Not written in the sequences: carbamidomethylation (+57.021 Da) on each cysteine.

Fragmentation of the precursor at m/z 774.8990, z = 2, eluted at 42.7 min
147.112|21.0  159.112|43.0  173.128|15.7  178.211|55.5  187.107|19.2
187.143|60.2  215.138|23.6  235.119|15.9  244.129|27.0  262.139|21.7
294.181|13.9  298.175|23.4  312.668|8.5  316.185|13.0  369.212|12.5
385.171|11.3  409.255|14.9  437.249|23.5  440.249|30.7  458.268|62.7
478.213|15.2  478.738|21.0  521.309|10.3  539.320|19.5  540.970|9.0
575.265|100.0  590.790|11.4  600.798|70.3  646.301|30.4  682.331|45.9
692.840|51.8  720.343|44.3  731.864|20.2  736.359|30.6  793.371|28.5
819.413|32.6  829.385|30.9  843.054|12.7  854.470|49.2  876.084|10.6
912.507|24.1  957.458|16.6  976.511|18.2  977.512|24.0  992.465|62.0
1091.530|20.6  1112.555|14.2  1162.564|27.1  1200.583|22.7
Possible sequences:
1. TLTAAVAQFAPSEDK (prob. 0.99)
Calculated monoisotopic mass: 1547.7831 Da; From protein: Nitrilase/cyanide hydratase and apolipoprotein N-acyltransferase (MSMEG_3347, A0QXL6); Residues: 2-16; Measured neutral mass: 1547.783 Da; Order not shown by the fragments: T1-L2, A7-Q8, S12-E13
Peaks accounted for:
  147.112 y1
  262.139 y2
  478.213 y4
  575.265 y5
  646.301 y6
  793.371 y7
  992.465 y9
  1091.530 y10
  1162.564 y11
  215.138 b2
  316.185 b3
  244.129 y2-H2O
  298.175 b3-H2O
  369.212 b4-H2O
  440.249 b5-H2O
  539.320 b6-H2O
  187.143 a2
  385.171 int(APSE)

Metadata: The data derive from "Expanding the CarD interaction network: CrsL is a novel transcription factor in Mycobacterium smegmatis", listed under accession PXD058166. Source species: Mycolicibacterium smegmatis. The proteins had been digested by trypsin. Measured on Orbitrap Fusion Lumos (HCD).